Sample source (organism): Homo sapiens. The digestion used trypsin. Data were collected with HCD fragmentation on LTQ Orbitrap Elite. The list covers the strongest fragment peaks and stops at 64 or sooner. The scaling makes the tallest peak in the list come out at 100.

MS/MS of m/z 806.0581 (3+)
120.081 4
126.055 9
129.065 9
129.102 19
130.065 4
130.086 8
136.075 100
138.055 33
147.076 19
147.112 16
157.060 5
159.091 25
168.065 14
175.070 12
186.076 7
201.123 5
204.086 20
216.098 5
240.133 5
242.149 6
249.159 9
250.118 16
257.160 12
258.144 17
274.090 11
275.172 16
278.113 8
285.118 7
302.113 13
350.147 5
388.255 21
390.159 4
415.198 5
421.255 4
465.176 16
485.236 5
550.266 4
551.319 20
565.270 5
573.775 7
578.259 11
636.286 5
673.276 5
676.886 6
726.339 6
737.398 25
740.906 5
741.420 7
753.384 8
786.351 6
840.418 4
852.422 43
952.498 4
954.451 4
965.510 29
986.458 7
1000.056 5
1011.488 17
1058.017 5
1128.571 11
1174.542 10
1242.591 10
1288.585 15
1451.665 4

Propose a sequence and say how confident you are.
SSQSLLHSNGYNYLDWYLQK (prob. 0.99)

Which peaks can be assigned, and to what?
147.112: y1, 275.172: y2, 388.255: y3, 551.319: y4, 737.398: y5, 852.422: y6, 965.510: y7, 1128.571: y8, 1242.591: y9, 175.070: b2, 390.159: b4, 753.384: b7, 840.418: b8, 954.451: b9, 1011.488: b10, 1174.542: b11, 1288.585: b12, 1451.665: b13, 726.339: b13 2+, 129.102: y1-H2O, 130.086: y1-NH3, 257.160: y2-H2O, 258.144: y2-NH3, 157.060: b2-H2O, 285.118: b3-H2O, 485.236: b5-H2O, 636.286: b12-NH3 2+, 147.076: a2, 201.123: internal SL, 216.098: internal SQ, 242.149: internal LQ, 250.118: internal YN-CO, 278.113: internal YN, 302.113: internal DW, 350.147: internal WY, 415.198: internal LDW, 465.176: internal DWY, 578.259: internal YLDW, 136.075: imm. Y, 159.091: imm. W

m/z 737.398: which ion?
The ion y5 accounts for m/z 737.398: the last 5 residues (WYLQK), charge 1+.

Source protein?
Immunoglobulin kappa variable 2D-28 (IGKV2D-28, P01615), residues 45 to 64.